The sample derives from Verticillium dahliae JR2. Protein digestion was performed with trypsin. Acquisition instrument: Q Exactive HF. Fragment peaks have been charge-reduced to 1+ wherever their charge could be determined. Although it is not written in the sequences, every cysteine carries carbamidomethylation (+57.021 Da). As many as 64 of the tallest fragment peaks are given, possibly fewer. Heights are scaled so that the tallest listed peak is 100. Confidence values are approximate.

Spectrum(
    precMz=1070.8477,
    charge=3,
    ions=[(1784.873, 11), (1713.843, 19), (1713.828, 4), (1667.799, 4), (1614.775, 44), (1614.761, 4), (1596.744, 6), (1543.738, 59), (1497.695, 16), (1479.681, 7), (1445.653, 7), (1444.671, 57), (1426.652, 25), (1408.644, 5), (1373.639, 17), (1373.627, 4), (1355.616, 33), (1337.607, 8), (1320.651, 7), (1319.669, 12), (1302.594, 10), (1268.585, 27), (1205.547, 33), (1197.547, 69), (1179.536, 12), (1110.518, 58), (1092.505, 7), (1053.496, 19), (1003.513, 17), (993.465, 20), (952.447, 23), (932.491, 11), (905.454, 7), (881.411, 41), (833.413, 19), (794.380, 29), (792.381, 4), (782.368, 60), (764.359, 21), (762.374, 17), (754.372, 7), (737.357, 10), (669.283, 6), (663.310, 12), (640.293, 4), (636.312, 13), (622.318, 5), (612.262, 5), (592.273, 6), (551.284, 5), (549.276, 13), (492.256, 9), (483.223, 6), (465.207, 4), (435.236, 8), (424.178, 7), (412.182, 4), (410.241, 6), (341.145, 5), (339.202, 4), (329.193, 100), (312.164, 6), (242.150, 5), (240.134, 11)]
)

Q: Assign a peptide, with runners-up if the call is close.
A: AAGPADEGLPNPDPAAVAVAASASGTASGTSGYPGR
Assignment confidence: 99%

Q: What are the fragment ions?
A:
* 329.193 = y3
* 492.256 = y4
* 549.276 = y5
* 636.312 = y6
* 737.357 = y7
* 794.380 = y8
* 881.411 = y9
* 952.447 = y10
* 1053.496 = y11
* 1110.518 = y12
* 1197.547 = y13
* 1268.585 = y14
* 1355.616 = y15
* 1426.652 = y16
* 1497.695 = y17
* 1667.799 = y19
* 483.223 = b6
* 612.262 = b7
* 669.283 = b8
* 782.368 = b9
* 993.465 = b11
* 1205.547 = b13
* 1302.594 = b14
* 1373.639 = b15
* 1444.671 = b16
* 1543.738 = b17
* 1614.775 = b18
* 1713.843 = b19
* 1784.873 = b20
* 312.164 = y3-NH3
* 1092.505 = y12-H2O
* 1179.536 = y13-H2O
* 1337.607 = y15-H2O
* 1408.644 = y16-H2O
* 1479.681 = y17-H2O
* 465.207 = b6-H2O
* 764.359 = b9-H2O
* 754.372 = a9
* 240.134 = int(PAA)
* 242.150 = int(AAV)
* 339.202 = int(PAAV)
* 341.145 = int(GPAD)
* 410.241 = int(PAAVA)
* 551.284 = int(PDPAAV)
* 592.273 = int(PNPDPA)

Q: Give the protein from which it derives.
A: Ureidoglycolate hydrolase (BJF96_g7033, A0A444S202), residues 163 to 198.